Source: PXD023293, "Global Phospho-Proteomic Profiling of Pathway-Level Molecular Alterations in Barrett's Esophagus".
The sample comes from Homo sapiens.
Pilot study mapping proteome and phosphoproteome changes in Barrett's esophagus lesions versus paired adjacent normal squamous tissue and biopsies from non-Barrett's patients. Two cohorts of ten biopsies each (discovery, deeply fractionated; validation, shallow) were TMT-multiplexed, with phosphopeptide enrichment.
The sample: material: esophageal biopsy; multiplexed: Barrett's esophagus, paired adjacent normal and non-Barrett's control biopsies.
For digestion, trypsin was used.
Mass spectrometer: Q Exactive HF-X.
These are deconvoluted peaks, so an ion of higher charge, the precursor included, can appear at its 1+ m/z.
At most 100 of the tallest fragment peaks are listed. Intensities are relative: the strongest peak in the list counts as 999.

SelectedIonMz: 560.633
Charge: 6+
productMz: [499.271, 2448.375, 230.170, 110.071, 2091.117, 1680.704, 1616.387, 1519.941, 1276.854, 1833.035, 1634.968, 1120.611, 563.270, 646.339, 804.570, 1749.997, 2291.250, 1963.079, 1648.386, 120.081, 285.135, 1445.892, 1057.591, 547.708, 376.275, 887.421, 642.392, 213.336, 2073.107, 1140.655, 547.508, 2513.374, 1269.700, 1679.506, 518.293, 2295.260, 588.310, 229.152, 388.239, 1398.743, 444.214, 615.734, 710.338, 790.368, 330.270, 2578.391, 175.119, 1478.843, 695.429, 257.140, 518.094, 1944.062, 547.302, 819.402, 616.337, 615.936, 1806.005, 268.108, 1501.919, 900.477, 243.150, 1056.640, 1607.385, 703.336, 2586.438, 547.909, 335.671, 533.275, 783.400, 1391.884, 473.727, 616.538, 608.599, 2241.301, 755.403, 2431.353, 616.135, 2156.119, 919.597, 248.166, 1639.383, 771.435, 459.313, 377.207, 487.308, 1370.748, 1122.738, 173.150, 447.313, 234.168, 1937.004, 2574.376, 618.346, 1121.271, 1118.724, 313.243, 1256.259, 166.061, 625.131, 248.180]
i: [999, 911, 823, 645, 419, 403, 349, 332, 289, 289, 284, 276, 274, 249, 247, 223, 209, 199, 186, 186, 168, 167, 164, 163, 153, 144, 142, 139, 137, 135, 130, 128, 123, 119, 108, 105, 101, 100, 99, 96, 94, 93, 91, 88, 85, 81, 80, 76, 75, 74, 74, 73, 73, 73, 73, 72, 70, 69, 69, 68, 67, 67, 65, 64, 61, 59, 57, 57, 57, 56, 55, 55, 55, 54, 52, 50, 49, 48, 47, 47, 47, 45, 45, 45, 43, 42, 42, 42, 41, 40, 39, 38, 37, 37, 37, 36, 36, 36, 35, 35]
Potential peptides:
  [TMT6plex]-M[Oxidation]ADFHK[TMT6plex]EEM[Oxidation]DDQDK[TMT6plex]DK[TMT6plex]AK[TMT6plex] (prob. 0.98)
Modified residues: a TMT 6/10/11-plex tag on the N-terminus, oxidation on M1, a TMT 6/10/11-plex tag on K6, oxidation on M9, a TMT 6/10/11-plex tag on K14, a TMT 6/10/11-plex tag on K16 and a TMT 6/10/11-plex tag on K18 | Formula: C130[13C]20H241N30[15N]5O46S2 | Calculated mass: 3357.7559 Da | Share of listed intensity explained: 52% | From protein: Thyroid hormone receptor-associated protein 3 (THRAP3, Q9Y2W1) | Residues: 422-439 | Order taken from the database: A2-D3, H5-M9
Interpreted peaks:
y1+ 376.275
y2+ 447.313
y3+ 804.570
y4+ 919.597
y5+ 1276.854
y6+ 1391.884
y7+ 1519.941
y8+ 1634.968
y9+ 1749.997
y15++ 1398.743
b1+ 377.207
b3+ 563.270
b4+ 710.338
y7-H2O+ 1501.919
y10-CH4SO+ 1833.035
y12-CH4SO+ 2091.117
y13-CH4SO+ 2448.375
b3-CH4SO+ 499.271
b4-CH4SO+ 646.339
b5-CH4SO+ 783.400
b6-CH4SO+ 1140.655
b7-CH4SO+ 1269.700
FHK[TMT6plex] internal 642.392
FHK[TMT6plex]E internal 771.435
imm H 110.071
imm F 120.081
tag ion 230.170